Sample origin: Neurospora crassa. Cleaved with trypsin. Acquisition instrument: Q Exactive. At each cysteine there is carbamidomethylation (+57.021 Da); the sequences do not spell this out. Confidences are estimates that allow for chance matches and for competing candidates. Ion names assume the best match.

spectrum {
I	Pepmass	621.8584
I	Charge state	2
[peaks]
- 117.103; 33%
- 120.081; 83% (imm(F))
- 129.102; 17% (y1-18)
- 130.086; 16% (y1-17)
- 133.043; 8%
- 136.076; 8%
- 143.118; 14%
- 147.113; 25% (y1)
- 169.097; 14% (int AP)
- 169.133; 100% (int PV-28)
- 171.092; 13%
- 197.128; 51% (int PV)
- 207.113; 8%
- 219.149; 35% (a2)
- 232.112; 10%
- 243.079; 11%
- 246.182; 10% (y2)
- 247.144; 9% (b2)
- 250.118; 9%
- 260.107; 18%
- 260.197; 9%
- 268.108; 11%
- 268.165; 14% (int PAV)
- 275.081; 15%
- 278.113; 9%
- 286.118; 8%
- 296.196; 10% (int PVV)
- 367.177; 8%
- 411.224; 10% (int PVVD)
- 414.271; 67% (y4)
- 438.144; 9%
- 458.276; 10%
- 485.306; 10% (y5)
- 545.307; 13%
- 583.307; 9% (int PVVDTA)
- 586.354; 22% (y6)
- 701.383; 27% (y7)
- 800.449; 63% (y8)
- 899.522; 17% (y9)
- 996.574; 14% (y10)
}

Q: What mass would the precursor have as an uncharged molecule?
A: Neutral mass: 1241.702 Da; formula: (m/z − 1.00728) × 2.

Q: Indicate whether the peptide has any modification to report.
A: Modifications to report: none.

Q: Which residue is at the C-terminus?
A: Residue: lysine (K).

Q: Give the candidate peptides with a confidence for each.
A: VFPVVDTAPAVK
Probability: 0.99

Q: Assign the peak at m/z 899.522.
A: m/z 899.522 corresponds to y9, i.e. the last 9 residues (VVDTAPAVK), charge 1+.

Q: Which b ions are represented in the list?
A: b2.

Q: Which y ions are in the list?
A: y1, y2, y4, y5, y6, y7, y8, y9 and y10.

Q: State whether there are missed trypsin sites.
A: Count: 0.